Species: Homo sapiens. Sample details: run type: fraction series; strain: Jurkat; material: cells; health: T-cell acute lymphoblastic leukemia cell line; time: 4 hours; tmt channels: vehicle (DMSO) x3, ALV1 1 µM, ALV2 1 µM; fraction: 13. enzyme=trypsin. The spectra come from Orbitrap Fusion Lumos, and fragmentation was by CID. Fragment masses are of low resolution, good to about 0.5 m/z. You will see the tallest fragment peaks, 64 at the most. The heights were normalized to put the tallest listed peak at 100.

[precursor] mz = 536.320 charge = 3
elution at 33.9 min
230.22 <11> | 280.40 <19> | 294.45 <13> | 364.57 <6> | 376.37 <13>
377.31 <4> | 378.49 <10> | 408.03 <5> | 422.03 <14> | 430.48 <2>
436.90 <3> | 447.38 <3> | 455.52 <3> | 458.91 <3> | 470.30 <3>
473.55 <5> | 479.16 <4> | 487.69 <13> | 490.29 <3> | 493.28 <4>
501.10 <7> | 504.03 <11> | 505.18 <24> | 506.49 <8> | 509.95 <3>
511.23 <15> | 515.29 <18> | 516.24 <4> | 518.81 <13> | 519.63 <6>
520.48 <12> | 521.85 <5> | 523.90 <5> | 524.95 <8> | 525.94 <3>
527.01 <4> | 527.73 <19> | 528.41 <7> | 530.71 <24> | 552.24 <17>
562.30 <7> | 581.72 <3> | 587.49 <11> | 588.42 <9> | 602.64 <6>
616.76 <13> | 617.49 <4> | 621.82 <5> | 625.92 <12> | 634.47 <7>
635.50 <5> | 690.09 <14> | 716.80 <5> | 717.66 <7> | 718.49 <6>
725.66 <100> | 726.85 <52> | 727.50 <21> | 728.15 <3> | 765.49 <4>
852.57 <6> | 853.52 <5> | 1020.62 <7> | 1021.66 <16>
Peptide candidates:
1. (tmt)-K(tmt)PASMEEK(tmt) - very strong
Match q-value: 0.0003
Organism: Homo sapiens
Neutral mass: 1605.938 Da
Peak labels: b1++ = 294.45, y1+ = 376.37, y1+ isotope = 377.31, b3++ = 378.49, b4++ = 422.03, b5++ = 487.69, y2+ = 505.18, y7++ = 511.23, precursor-H2O+++ = 530.71, b6++ = 552.24, b1+ = 587.49, b7++ = 616.76, y3+ = 634.47, a3+ = 727.50, y4+ = 765.49, y5+ = 852.57, y7+ = 1020.62